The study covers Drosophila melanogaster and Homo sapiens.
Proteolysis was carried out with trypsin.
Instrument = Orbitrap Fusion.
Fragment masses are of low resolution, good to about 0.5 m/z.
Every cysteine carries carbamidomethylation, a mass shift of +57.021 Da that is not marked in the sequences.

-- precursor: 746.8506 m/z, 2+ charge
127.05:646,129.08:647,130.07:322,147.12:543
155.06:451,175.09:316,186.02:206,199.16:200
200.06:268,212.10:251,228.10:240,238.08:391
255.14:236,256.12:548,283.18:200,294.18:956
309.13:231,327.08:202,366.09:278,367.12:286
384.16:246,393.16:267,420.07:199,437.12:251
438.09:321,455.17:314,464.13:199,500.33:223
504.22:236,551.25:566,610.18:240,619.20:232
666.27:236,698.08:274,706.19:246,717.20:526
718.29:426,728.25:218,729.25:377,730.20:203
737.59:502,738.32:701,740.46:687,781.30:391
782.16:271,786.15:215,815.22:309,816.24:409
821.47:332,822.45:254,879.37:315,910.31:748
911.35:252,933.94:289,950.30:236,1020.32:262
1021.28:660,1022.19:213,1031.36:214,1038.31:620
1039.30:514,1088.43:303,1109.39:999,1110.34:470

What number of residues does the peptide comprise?
Length: 14 residues.

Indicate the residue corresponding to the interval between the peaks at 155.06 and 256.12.
Difference 101.06, in line with threonine (T) (residue mass 101.05).

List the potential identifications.
GPTQAQEDDSAVFK [0.99]

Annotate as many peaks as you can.
147.12 is y1; 294.18 is y2; 393.16 is y3; 464.13 is y4; 551.25 is y5; 666.27 is y6; 781.30 is y7; 910.31 is y8; 1038.31 is y9; 1109.39 is y10; 619.20 is y11^2; 155.06 is b2; 256.12 is b3; 384.16 is b4; 455.17 is b5; 129.08 is y1-H2O; 238.08 is b3-H2O; 366.09 is b4-H2O; 367.12 is b4-NH3; 437.12 is b5-H2O; 438.09 is b5-NH3; 127.05 is a2; 228.10 is a3; 737.59 is p-H2O^2; 911.35 is y8 13C; 1039.30 is y9 13C; 1110.34 is y10 13C

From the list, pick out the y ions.
y1, y2, y3, y4, y5, y6, y7, y8, y9, y10 and y11.

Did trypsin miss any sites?
Zero.

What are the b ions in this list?
b2, b3, b4 and b5.

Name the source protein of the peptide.
LD42058p (ssp2, Q9VUA5, Drosophila melanogaster), residues 844 to 857; number of other genes with the same peptide: 1.